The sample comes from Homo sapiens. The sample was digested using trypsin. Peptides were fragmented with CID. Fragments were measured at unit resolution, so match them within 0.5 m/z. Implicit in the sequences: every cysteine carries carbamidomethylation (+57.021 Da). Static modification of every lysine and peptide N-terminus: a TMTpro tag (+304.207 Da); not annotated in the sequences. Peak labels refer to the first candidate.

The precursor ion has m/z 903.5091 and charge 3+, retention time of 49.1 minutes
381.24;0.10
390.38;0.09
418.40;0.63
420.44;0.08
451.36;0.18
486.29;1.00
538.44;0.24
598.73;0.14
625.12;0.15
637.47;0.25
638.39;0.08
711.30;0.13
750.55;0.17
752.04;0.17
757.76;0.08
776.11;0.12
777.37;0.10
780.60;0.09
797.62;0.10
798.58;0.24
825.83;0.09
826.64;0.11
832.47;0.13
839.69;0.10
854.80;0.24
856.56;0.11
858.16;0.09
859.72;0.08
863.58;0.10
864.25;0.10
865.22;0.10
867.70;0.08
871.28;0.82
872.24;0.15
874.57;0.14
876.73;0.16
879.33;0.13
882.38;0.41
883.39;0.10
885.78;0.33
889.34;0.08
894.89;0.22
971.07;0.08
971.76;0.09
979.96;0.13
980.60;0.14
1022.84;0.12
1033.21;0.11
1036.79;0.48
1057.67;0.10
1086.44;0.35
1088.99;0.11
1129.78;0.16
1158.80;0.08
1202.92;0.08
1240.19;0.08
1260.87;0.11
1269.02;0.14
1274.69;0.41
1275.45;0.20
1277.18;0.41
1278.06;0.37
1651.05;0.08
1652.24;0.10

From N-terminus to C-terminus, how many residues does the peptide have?
Residue count: 17.

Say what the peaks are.
y1 +K: 451.36
y2 +S: 538.44
y3 +V: 637.47
y4 +L: 750.55
y7 +GSY: 1057.67
y8 +T: 1158.80
y11(2+) +PEE: 757.76
b1 +D: 420.44
b6(2+): 598.73
b8(2+) +PE: 711.30
b9(2+) +E: 776.11
b10(2+) +T: 826.64
b13(2+) +GSY: 979.96
b14(2+) +L: 1036.79
b15(2+) +V: 1086.44
b16(2+) +S: 1129.78
b7-H2O: 1274.69
b13-H2O(2+): 971.07
y3+i: 638.39

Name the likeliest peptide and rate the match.
DANKGTPEETGSYLVSK 99%

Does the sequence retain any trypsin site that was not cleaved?
Number missed: 1, directly after K4.

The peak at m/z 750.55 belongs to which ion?
At m/z 750.55: y4, corresponding to the last 4 residues (LVSK), charge 1+.

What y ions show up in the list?
y1, y2, y3, y4, y7, y8 and y11.

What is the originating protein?
Mucosa-associated lymphoid tissue lymphoma translocation protein 1 (MALT1, Q9UDY8), residues 645 to 661.